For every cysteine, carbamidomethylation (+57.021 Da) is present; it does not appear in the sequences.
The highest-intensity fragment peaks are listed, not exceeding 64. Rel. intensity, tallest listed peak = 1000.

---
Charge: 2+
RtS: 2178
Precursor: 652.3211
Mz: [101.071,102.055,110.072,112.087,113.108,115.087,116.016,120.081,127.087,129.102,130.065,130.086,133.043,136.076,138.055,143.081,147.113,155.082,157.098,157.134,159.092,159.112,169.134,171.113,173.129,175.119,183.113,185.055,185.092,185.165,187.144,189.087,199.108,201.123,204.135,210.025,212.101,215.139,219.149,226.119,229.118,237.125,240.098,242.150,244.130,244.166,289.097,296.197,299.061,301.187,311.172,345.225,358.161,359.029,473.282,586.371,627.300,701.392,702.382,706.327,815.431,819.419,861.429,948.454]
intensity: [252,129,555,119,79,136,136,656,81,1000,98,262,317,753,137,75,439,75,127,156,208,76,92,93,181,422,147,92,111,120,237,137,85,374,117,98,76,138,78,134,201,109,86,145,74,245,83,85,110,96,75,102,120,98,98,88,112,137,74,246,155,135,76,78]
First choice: LDEMNDLQVAR (90%)
Mods: none
Formula: C53H90N16O20S
Monoisotopic mass: 1302.6238 Da
Error: +2.9 ppm
Matched intensity: 19%
Bond coverage: 8 of 10
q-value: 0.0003
What each peak is: 101.071 -> imm Q; 102.055 -> imm E; 112.087 -> imm R-17; 175.119 -> y1; 201.123 -> a2; 229.118 -> b2; 345.225 -> y3; 358.161 -> b3; 473.282 -> y4; 586.371 -> y5; 701.392 -> y6; 815.431 -> y7

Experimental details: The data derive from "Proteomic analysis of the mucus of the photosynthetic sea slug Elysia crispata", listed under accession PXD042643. Taxonomy: Elysia crispata. Experimental condition: material: mucus; time: adult. Peptides were produced with trypsin as the protease. Which instrument and fragmentation? Q Exactive and HCD.